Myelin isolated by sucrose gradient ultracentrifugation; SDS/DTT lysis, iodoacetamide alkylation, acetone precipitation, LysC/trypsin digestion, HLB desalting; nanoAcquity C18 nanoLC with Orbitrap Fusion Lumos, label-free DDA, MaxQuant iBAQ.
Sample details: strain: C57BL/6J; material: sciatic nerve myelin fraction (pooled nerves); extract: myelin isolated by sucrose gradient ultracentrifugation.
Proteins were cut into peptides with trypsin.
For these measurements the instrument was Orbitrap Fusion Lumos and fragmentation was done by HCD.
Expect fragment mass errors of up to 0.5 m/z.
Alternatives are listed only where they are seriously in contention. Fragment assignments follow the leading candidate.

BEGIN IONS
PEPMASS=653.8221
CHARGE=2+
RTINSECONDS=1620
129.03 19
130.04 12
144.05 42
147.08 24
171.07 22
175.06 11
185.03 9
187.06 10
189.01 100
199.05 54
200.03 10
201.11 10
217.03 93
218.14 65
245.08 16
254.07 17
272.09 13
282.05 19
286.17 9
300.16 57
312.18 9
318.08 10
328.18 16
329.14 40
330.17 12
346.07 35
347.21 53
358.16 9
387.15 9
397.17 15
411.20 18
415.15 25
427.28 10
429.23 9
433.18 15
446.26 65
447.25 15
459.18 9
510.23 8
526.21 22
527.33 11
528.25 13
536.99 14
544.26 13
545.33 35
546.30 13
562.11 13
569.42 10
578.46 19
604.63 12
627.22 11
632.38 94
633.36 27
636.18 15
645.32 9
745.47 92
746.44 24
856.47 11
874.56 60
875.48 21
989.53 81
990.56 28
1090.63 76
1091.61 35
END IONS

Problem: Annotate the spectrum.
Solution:
y(1): 147.08
y(3): 347.21
y(4): 446.26
y(5): 545.33
y(6): 632.38
y(7): 745.47
y(8): 874.56
y(9): 989.53
y(10): 1090.63
b(2): 217.03
b(3): 318.08
b(4): 433.18
b(5): 562.11
y(1)-H2O: 129.03
y(2)-NH3: 201.11
y(4)-NH3: 429.23
y(8)-H2O: 856.47
b(2)-H2O: 199.05
b(3)-H2O: 300.16
b(4)-H2O: 415.15
b(5)-H2O: 544.26
a(2): 189.01
y(4) iso1: 447.25
y(5) iso1: 546.30
y(6) iso1: 633.36
y(7) iso1: 746.44
y(8) iso1: 875.48
y(9) iso1: 990.56
y(10) iso1: 1091.61

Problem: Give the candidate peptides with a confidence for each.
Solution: DTTDELSVVEAK
Chance of being right: 99%
Next best: none

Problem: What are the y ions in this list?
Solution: y1, y3, y4, y5, y6, y7, y8, y9 and y10.

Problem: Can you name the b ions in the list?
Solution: b2, b3, b4 and b5.

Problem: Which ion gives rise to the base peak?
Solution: m/z 189.01 corresponds to a(2), i.e. the first 2 residues (DT), charge 1+, minus CO.

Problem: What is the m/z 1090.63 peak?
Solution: The peak at m/z 1090.63 belongs to y(10), i.e. the last 10 residues (TDELSVVEAK), charge 1+.